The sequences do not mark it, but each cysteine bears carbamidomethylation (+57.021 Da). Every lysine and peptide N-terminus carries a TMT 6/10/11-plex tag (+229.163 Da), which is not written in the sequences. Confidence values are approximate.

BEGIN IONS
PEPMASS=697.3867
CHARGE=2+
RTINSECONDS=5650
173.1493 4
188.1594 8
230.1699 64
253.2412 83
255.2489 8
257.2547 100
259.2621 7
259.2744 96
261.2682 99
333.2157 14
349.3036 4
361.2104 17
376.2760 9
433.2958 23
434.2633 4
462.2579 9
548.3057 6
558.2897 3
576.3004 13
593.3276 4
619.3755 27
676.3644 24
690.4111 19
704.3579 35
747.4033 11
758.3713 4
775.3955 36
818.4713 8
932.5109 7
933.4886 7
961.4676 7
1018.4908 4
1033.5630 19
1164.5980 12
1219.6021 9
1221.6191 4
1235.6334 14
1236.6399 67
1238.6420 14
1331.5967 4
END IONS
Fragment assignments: {"376.2760": "y1", "433.2958": "y2", "619.3755": "y3", "690.4111": "y4", "818.4713": "y5", "932.5109": "y6", "1033.5630": "y7", "361.2104": "b1", "462.2579": "b2", "576.3004": "b3", "704.3579": "b4", "775.3955": "b5", "961.4676": "b6", "1018.4908": "b7", "558.2897": "b3-H2O", "758.3713": "b5-NH3", "333.2157": "a1", "434.2633": "a2", "548.3057": "a3", "676.3644": "a4", "747.4033": "a5", "230.1699": "cleaved tag"}
Top hit: MTNQAWGK, high
Mods: only the fixed ones | Calculated mass: 1392.7590 Da | Cleavages seen: 7 of 7 | Measured neutral mass: 1392.759 Da | Order not shown by the fragments: none

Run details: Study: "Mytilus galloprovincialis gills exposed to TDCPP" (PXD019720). Sample origin: Mytilus galloprovincialis. Recorded for this sample: run type: fraction series; material: gills; mixed conditions: control, solvent control (acetone) and TDCPP 10 µg/L at 7 and 28 days; extract: high pH reversed-phase peptide fraction; fraction: fraction 7. The sample was digested using trypsin. Instrument for these spectra: LTQ Orbitrap Elite.